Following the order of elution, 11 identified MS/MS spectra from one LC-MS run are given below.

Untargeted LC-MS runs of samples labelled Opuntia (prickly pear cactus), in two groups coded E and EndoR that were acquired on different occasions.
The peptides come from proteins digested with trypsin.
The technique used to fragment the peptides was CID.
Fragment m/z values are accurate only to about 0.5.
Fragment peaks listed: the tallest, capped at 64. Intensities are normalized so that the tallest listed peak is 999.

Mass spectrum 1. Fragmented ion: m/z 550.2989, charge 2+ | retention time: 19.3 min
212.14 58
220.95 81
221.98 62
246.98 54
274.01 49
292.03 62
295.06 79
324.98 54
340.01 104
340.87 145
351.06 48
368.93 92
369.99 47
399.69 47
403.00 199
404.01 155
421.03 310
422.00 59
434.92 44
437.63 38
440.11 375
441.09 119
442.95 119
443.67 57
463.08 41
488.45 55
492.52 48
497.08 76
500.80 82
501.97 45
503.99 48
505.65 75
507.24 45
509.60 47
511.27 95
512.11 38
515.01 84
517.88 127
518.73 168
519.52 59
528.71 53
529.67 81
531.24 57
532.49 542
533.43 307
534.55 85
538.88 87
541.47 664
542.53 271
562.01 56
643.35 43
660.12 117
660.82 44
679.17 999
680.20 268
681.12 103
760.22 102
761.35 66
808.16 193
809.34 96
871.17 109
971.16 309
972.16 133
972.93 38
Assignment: KYEPAAPPAR
Est. probability: 0.99
Next best: n/a
Annotation: 440.11 = y4, 511.27 = y5, 679.17 = y7, 340.01 = y7^2, 808.16 = y8, 971.16 = y9, 292.03 = b2, 421.03 = b3, 517.88 = b4, 660.12 = b6, 324.98 = y3-18, 274.01 = b2-18, 403.00 = b3-18, 541.47 = prec-18^2, 441.09 = y4 M+1, 512.11 = y5 M+1, 680.20 = y7 M+1, 809.34 = y8 M+1, 972.16 = y9 M+1

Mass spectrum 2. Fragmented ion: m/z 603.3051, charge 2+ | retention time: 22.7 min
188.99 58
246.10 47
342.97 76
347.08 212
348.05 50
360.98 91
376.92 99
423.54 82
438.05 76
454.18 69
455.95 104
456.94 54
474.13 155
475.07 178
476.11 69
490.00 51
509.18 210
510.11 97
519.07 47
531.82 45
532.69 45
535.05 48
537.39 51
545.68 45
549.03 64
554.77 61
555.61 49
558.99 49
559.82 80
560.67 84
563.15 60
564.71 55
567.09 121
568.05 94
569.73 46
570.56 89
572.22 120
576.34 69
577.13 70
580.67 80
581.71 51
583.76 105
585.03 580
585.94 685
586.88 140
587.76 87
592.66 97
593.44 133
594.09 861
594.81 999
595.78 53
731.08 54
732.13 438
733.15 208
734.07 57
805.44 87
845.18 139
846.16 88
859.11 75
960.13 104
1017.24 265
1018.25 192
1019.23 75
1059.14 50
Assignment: STGDLQEQTVK
Est. probability: 0.99
Next best: n/a
Annotation: 347.08 = y3, 475.07 = y4, 732.13 = y6, 845.18 = y7, 1017.24 = y9, 509.18 = y9^2, 559.82 = y10^2, 188.99 = b2, 360.98 = b4, 474.13 = b5, 731.08 = b7, 859.11 = b8, 1059.14 = b10, 342.97 = b4-18, 455.95 = b5-18, 585.03 = b6-17, 960.13 = b9 or y8, 594.09 = prec-18^2, 476.11 = y4 M+1, 733.15 = y6 M+1, 846.16 = y7 M+1, 1018.25 = y9 M+1

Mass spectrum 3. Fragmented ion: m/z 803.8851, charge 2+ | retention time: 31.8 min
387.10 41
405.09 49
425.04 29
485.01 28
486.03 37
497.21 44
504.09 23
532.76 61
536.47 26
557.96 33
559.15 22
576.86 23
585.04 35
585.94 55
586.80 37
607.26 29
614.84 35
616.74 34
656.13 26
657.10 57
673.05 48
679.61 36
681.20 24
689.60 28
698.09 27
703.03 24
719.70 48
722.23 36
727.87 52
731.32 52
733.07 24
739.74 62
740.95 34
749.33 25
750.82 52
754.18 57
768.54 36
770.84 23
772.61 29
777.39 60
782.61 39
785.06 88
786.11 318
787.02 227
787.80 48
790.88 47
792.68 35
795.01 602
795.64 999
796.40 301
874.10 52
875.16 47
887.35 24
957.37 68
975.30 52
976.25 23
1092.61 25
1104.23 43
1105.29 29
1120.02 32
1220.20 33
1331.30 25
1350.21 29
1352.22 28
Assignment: QKMDETGAELVEEK
Est. probability: 0.98
Next best: n/a
Annotation: 405.09 = y3, 504.09 = y4, 975.30 = y9, 733.07 = b6, 957.37 = y9-18, 485.01 = b4-18, 795.01 = prec-18^2, 795.64 = prec-17^2, 976.25 = y9 M+1

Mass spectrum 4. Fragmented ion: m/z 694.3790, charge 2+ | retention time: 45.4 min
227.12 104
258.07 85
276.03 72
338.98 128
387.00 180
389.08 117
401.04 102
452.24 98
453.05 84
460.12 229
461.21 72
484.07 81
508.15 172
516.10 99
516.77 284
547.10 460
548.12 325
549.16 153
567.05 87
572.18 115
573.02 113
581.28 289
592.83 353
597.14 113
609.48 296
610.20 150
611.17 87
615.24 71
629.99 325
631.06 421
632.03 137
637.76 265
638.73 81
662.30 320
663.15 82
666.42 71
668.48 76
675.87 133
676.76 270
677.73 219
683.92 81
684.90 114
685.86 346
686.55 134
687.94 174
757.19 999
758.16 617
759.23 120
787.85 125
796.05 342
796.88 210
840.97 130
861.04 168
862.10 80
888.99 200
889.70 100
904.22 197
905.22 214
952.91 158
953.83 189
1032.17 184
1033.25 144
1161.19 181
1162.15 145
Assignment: ILEQM(ox)PISALEK
Est. probability: 0.99
Next best: n/a
Annotation: 276.03 = y2, 389.08 = y3, 460.12 = y4, 547.10 = y5, 757.19 = y7, 904.22 = y8, 1032.17 = y9, 516.77 = y9^2, 581.28 = y10^2, 637.76 = y11^2, 484.07 = b4, 631.06 = b5, 461.21 = y4 M+1, 632.03 = b5 M+1, 758.16 = y7 M+1, 1033.25 = y9 M+1

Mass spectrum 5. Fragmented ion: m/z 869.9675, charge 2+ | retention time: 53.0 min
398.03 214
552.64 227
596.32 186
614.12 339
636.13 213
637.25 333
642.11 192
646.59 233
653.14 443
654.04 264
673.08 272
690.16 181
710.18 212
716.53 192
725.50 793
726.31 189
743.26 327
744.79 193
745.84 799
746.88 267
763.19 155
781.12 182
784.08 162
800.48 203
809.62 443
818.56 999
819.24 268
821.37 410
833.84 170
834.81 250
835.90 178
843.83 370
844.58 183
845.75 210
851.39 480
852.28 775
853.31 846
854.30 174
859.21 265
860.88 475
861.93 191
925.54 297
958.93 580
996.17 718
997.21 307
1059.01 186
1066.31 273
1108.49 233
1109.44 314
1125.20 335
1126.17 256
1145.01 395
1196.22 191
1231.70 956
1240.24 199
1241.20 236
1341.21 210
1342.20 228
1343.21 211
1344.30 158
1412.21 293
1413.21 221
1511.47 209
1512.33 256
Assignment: KVVATDEPLIYDTFK
Est. probability: 0.99
Next best: n/a
Annotation: 673.08 = y5, 996.17 = y8, 1125.20 = y9, 1240.24 = y10, 1341.21 = y11, 1412.21 = y12, 1511.47 = y13, 398.03 = b4, 614.12 = b6, 743.26 = b7, 1066.31 = b10, 860.88 = prec-18^2, 997.21 = y8 M+1, 1126.17 = y9 M+1, 1413.21 = y12 M+1

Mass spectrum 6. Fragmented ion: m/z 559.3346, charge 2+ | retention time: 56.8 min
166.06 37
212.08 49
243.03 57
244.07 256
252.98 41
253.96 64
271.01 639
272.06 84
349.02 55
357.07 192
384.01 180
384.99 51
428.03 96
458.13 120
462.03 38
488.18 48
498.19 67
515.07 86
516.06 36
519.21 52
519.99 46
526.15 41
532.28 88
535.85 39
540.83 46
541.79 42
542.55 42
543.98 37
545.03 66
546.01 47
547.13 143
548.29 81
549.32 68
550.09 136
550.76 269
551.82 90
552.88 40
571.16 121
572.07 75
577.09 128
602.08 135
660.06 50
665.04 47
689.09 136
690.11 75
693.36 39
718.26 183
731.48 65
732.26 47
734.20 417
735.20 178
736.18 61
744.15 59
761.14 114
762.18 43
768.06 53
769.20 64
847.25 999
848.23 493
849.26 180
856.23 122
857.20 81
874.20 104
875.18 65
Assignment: NGVLYITIPK
Est. probability: 0.99
Next best: n/a
Annotation: 244.07 = y2, 357.07 = y3, 458.13 = y4, 571.16 = y5, 734.20 = y6, 847.25 = y7, 271.01 = b3, 384.01 = b4, 547.13 = b5, 761.14 = b7, 874.20 = b8, 252.98 = b3-18, 253.96 = b3-17, 744.15 = b7-17, 856.23 = b8-18, 243.03 = a3, 550.09 = prec-18^2, 384.99 = b4 M+1, 735.20 = y6 M+1, 762.18 = b7 M+1, 848.23 = y7 M+1, 857.20 = b8-18 M+1, 875.18 = b8 M+1

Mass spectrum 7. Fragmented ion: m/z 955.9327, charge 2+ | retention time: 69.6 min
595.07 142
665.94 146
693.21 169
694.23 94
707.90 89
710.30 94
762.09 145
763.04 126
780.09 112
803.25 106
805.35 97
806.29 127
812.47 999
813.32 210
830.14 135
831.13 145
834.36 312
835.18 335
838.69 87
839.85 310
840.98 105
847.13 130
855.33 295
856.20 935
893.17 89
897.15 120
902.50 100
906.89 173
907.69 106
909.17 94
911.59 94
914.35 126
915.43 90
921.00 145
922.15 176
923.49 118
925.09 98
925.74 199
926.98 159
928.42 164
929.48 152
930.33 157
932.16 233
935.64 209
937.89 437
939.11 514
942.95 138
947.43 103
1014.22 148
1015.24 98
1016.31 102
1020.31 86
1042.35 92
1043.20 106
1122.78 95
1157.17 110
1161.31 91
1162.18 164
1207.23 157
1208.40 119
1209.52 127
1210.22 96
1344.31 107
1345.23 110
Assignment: TVSPSDYFSFNAGFTDR
Est. probability: 0.99
Next best: n/a
Annotation: 595.07 = y5, 665.94 = y6, 780.09 = y7, 1014.22 = y9, 1161.31 = y10, 812.47 = y14^2, 856.20 = y15^2, 897.15 = b8, 762.09 = y7-18, 1015.24 = y9 M+1

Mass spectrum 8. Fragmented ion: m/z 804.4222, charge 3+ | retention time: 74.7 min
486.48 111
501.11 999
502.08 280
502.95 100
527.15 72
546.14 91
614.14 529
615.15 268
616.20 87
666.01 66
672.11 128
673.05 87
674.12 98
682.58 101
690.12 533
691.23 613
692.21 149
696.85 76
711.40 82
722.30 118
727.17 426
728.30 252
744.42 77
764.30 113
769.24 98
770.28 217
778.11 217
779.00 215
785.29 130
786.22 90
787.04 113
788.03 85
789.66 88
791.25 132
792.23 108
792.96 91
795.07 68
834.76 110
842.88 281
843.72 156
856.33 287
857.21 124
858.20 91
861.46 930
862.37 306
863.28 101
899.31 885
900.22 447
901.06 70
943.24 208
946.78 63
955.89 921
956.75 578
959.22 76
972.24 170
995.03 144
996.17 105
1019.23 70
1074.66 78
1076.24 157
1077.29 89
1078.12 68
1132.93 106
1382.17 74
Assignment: LLTQAYPTANDFGYEILPSAVK
Est. probability: 0.90
Next best: n/a
Annotation: 501.11 = y5, 614.14 = y6, 727.17 = y7, 856.33 = y8, 1019.23 = y9, 1076.24 = y10, 861.46 = y16^2, 943.24 = y17^2, 527.15 = b5, 690.12 = b6, 959.22 = b9, 696.85 = b13^2, 778.11 = b14^2, 842.88 = b15^2, 899.31 = b16^2, 955.89 = b17^2, 1132.93 = b21^2, 672.11 = b6-18, 946.78 = b17-18^2, 769.24 = b7-18 or b14-18^2, 502.08 = y5 M+1, 615.15 = y6 M+1, 728.30 = y7 M+1, 857.21 = y8 M+1, 1077.29 = y10 M+1

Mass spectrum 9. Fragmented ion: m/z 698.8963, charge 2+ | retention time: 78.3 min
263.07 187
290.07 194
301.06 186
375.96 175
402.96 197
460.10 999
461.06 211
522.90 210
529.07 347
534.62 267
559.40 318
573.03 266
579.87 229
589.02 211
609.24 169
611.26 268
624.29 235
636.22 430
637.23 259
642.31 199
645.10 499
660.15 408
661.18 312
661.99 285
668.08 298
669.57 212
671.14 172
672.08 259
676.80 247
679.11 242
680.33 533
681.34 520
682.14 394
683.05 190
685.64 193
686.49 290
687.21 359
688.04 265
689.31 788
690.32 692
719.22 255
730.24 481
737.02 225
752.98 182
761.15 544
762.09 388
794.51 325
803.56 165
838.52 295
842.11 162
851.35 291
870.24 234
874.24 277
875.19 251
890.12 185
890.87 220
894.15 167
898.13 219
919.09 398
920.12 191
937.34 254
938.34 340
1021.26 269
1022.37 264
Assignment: VYLFLTSLGIDR
Est. probability: 0.99
Next best: n/a
Annotation: 290.07 = y2, 402.96 = y3, 460.10 = y4, 573.03 = y5, 660.15 = y6, 761.15 = y7, 874.24 = y8, 1021.26 = y9, 263.07 = b2, 375.96 = b3, 636.22 = b5, 937.34 = b8, 719.22 = b6-18, 461.06 = y4 M+1

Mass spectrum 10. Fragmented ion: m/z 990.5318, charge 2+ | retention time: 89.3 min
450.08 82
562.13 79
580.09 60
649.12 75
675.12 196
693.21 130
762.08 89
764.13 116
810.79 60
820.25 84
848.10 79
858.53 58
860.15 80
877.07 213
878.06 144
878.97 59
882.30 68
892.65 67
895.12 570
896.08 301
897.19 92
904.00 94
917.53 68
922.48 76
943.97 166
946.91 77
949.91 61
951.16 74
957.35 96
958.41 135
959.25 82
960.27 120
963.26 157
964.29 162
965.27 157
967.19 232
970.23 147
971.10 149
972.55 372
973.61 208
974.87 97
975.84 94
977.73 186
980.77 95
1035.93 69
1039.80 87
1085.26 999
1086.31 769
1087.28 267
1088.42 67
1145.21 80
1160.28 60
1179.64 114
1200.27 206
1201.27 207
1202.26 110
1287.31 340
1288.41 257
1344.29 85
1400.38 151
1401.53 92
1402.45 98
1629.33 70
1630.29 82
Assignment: YTIAMLSDPPAALSVVFGK
Est. probability: 0.99
Next best: n/a
Annotation: 450.08 = y4, 820.25 = y8, 1085.26 = y11, 1200.27 = y12, 1287.31 = y13, 1400.38 = y14, 858.53 = y17^2, 580.09 = b5, 693.21 = b6, 895.12 = b8, 1160.28 = b11, 1344.29 = b13, 970.23 = y10-18, 562.13 = b5-18, 675.12 = b6-18, 762.08 = b7-18, 877.07 = b8-18, 878.06 = b8-18 M+1, 896.08 = b8 M+1, 1086.31 = y11 M+1, 1288.41 = y13 M+1, 1401.53 = y14 M+1

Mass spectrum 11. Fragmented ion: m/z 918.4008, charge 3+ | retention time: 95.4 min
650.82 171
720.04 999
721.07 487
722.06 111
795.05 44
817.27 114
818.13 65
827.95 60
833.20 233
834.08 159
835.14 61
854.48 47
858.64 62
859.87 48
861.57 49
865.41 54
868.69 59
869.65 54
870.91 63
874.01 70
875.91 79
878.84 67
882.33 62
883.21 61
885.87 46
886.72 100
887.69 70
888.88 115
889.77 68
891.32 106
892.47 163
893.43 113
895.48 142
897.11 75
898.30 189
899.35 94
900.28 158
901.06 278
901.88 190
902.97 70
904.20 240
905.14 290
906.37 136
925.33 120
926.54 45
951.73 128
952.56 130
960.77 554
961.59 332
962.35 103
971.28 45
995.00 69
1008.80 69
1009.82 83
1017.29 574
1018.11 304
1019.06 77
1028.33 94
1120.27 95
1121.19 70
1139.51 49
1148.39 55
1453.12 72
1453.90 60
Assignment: DQSSFNDYYSDMPWLALPFGDER
Est. probability: 0.90
Next best: n/a
Annotation: 720.04 = y6, 833.20 = y7, 904.20 = y8, 1017.29 = y9, 650.82 = y11^2, 817.27 = y14^2, 1120.27 = b9, 868.69 = b14^2, 925.33 = b15^2, 960.77 = b16^2, 1139.51 = b19^2, 951.73 = b16-18^2, 721.07 = y6 M+1, 834.08 = y7 M+1, 1018.11 = y9 M+1, 1121.19 = b9 M+1